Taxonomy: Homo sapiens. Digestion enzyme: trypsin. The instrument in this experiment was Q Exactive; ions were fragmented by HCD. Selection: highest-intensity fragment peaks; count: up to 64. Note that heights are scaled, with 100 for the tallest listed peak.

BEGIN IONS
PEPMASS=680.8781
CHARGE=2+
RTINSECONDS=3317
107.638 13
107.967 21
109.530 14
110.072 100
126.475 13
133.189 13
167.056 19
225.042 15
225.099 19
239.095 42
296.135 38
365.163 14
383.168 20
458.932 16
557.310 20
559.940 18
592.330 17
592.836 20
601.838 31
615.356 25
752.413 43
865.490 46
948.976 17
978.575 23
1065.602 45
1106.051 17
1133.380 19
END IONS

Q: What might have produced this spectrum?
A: TGHSLLHTLYGR[Label:13C(6)]
Posterior probability: 0.99
Also possible: nothing close

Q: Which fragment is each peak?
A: [(110.07, "imm(H)"), (225.10, "HS internal"), (296.14, "b3"), (365.16, "b4-18"), (383.17, "b4"), (592.84, "y10-18^2"), (601.84, "y10^2"), (615.36, "y5"), (752.41, "y6"), (865.49, "y7"), (978.58, "y8"), (1065.60, "y9")]

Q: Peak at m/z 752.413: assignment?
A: Peak m/z 752.413 -> y6: the last 6 residues (HTLYGR), charge 1+.

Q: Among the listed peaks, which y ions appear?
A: y5, y6, y7, y8, y9 and y10.